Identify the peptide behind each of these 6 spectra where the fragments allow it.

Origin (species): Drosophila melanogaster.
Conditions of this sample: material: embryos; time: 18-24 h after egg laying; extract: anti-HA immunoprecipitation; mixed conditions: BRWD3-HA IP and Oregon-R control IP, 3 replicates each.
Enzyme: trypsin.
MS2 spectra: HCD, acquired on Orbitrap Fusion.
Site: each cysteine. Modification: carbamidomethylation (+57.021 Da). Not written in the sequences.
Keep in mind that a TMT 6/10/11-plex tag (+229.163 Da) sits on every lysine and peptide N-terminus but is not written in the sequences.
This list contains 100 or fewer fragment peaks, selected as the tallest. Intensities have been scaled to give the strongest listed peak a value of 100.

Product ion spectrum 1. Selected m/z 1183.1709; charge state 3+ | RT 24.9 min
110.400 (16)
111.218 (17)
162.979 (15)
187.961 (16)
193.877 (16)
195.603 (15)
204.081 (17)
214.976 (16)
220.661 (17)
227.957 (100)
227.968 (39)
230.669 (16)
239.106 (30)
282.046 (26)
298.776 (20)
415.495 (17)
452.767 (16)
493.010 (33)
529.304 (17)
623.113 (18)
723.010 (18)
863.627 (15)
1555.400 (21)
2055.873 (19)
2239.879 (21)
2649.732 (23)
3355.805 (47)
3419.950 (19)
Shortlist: no confident match

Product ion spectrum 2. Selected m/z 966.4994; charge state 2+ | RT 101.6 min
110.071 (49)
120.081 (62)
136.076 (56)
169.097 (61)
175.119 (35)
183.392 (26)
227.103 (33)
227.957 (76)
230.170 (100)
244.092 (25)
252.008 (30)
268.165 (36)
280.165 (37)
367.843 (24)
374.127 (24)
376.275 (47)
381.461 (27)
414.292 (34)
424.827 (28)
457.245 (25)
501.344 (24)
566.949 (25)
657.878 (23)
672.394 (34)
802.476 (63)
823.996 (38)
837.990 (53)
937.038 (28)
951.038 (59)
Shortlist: not identified

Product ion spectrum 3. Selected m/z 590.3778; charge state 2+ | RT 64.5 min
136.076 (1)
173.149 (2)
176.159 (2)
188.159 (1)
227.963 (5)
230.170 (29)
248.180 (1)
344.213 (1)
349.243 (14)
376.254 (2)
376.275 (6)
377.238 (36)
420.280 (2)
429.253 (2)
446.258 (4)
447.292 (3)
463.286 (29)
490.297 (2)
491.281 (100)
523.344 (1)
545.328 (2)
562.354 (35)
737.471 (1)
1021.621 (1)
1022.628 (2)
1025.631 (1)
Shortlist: no reliable match

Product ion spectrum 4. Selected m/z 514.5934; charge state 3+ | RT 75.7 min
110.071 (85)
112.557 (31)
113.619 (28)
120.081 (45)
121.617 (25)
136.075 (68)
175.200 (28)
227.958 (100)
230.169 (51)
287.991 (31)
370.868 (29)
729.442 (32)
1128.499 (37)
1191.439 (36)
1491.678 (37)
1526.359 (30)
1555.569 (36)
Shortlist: no confident match

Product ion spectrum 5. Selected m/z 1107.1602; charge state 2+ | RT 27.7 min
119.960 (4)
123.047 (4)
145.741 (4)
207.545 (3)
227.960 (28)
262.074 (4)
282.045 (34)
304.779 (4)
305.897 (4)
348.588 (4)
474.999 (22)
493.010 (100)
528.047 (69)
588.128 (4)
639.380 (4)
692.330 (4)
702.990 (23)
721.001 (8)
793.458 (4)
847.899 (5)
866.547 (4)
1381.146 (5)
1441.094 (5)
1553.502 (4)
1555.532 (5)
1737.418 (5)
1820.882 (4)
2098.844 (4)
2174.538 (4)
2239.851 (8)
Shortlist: unassigned

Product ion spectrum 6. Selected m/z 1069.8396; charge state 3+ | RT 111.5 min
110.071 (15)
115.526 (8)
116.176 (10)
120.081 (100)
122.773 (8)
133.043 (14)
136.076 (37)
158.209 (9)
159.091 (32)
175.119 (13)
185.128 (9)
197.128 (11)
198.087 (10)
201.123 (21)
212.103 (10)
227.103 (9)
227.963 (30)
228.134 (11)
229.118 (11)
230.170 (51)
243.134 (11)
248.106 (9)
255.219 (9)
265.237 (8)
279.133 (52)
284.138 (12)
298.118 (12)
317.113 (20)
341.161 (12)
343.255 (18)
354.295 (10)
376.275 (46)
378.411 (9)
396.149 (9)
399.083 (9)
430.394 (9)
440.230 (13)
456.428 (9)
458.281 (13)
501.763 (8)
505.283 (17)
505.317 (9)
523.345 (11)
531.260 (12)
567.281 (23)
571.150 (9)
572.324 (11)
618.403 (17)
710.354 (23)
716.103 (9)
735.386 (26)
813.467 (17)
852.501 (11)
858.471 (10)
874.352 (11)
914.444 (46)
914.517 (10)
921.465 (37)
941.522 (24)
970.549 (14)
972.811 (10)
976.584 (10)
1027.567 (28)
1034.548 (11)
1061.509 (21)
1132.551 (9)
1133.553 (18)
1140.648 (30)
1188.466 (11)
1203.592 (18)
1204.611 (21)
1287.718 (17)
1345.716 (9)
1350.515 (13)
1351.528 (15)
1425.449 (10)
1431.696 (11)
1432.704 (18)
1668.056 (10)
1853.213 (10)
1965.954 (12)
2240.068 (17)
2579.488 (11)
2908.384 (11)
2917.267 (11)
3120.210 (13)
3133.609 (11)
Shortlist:
1. TTYDFGFAALDILTVYAEDSGEYTCR (prob. 90%)
Explained intensity: 27%
Species: Drosophila melanogaster
Assigned peaks: 120.08 Imm-F, 133.04 Imm-C(cam), 136.08 Imm-Y, 175.12 y1, 230.17 tag ion, 710.35 b4, 914.44 b6, 1061.51 b7, 1132.55 b8, 1203.59 b9, 1350.52 y11, 1351.53 y11 iso1, 1431.70 b11, 1432.70 b11 iso1